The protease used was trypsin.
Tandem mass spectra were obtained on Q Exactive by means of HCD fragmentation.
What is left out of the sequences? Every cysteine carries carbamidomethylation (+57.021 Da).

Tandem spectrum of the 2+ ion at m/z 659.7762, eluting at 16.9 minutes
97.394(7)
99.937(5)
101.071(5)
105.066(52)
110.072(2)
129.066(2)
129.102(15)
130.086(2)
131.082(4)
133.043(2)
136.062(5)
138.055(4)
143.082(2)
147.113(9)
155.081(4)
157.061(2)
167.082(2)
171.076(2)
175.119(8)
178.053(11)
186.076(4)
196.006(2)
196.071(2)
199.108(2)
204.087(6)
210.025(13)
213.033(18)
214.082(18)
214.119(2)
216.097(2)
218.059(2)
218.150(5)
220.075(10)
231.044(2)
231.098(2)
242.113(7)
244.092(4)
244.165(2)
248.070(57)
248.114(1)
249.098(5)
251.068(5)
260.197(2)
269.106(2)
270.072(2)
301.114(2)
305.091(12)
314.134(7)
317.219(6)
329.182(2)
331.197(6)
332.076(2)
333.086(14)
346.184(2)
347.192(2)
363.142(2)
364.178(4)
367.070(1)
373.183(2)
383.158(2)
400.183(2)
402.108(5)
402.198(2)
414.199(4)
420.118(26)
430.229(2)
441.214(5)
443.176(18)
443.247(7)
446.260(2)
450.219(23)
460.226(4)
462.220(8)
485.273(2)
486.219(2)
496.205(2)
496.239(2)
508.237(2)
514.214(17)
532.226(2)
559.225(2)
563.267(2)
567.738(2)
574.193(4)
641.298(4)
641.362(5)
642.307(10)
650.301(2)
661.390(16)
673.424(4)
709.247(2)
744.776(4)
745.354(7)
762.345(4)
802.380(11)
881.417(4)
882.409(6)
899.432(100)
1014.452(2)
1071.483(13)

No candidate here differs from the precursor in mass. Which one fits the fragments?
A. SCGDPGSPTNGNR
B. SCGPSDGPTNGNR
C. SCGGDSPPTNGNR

Pick A, SCGDPGSPTNGNR.

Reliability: 99%
Peak annotations: [(175.119, "y1 +R"), (346.184, "y3 +GN"), (460.226, "y4 +N"), (745.354, "y7 +SPT"), (373.183, "y7²⁺"), (802.380, "y8 +G"), (899.432, "y9 +P"), (450.219, "y9²⁺"), (1014.452, "y10 +D"), (1071.483, "y11 +G"), (248.070, "b2 +SC"), (305.091, "b3 +G"), (420.118, "b4 +D"), (574.193, "b6 +PG"), (641.298, "y6-NH3"), (364.178, "y7-H2O²⁺"), (881.417, "y9-H2O"), (882.409, "y9-NH3"), (441.214, "y9-H2O²⁺"), (402.108, "b4-H2O"), (220.075, "a2"), (155.081, "int PG"), (199.108, "int PT"), (216.097, "int TN"), (218.059, "int CG"), (242.113, "int PGS"), (333.086, "int CGD"), (400.183, "int SPTN"), (133.043, "C(cam) immonium")]